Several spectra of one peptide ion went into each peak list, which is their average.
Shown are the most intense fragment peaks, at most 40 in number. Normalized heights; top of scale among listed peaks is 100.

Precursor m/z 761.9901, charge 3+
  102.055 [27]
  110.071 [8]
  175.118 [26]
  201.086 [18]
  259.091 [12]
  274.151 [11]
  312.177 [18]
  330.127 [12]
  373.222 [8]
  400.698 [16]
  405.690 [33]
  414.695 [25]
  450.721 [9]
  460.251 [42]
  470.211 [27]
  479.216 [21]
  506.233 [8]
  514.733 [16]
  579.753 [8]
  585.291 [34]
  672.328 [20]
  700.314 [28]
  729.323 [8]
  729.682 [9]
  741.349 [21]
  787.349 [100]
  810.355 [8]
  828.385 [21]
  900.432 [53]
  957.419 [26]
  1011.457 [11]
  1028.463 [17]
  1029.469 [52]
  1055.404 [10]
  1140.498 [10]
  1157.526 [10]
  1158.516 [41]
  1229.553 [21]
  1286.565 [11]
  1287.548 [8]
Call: (itraq4)-EVSPDS(ph)SEAEELSDC(cam)LHR
Estimated confidence: toss-up
Competing matches: (itraq4)-EVSPDSS(ph)EAEELSDC(cam)LHR [toss-up]
The fragments leave the site open.
Peak identities under the best match: y1+ at 175.118, y2+ at 312.177, y4+ at 585.291, y5+ at 700.314, y6+ at 787.349, y7+ at 900.432, y7++ at 450.721, y8+ at 1029.469, y9+ at 1158.516, y10+ at 1229.553, b1+ at 274.151, b2+ at 373.222, b3+ at 460.251, b5+ at 672.328, b8+ at 1055.404, y8-H2O+ at 1011.457, y8-H2O++ at 506.233, y9-H2O+ at 1140.498, b6-H3PO4+ at 741.349, b7-H3PO4+ at 828.385, b8-H3PO4+ at 957.419, b9-H3PO4+ at 1028.463, p-H3PO4+++ at 729.323, int. EA at 201.086, int. EE at 259.091, int. EAE at 330.127, Imm-E at 102.055, Imm-H at 110.071

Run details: Origin (species): Mus musculus. Precursor fragmentation: HCD.